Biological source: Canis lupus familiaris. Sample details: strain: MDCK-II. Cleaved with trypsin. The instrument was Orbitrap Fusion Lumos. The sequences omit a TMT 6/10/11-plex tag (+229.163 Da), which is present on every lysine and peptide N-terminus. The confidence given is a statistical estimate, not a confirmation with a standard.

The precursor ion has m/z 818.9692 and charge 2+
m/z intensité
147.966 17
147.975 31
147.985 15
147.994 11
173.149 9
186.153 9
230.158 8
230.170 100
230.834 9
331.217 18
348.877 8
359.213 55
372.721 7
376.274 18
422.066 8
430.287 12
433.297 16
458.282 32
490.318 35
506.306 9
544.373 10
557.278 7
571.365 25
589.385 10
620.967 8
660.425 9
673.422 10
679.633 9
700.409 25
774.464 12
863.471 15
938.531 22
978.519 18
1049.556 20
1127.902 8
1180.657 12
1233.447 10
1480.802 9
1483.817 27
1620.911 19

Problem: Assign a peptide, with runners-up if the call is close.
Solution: EVLEYNAVGGK - 99%

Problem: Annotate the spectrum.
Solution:
- cleaved tag, 230.17
- a(1), 331.22
- b(1), 359.21
- y(1), 376.27
- a(2), 430.29
- y(2), 433.30
- b(2), 458.28
- y(3), 490.32
- b(3), 571.37
- y(4), 589.39
- y(5), 660.43
- b(4), 700.41
- y(6), 774.46
- b(5), 863.47
- y(8)-NH3, 1049.56